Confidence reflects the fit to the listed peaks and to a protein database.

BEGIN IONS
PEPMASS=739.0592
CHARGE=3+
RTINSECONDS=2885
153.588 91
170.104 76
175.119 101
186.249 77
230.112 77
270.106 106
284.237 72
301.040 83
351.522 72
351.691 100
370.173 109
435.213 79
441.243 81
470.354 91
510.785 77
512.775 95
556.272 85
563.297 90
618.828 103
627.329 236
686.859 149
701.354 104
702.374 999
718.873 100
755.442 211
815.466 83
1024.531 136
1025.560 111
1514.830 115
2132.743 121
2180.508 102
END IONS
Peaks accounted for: 702.374 (y7), 351.691 (y7^2), 815.466 (y8 +L), 755.442 (b6), 1024.531 (b9 +PGD), 512.775 (b9^2), 563.297 (b10^2 +T), 627.329 (b11^2 +Q), 230.112 (internal-TQ), 270.106 (internal-PGD), 370.173 (internal-PGSQ), 556.272 (internal-PGSQVS)
Peptide call: KVRIEEPGDTQFLPGSQVSK
Conf.: good, 90%
Elemental formula: C97H159N27O32
Precursor error: -3.9 ppm
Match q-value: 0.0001
Organism: Nitrospira moscoviensis
Observed mass: 2214.156 Da

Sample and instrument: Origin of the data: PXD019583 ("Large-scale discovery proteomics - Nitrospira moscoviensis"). The biological source of the sample is Nitrospira moscoviensis. Digestion: trypsin. Note that the instrument was Q Exactive.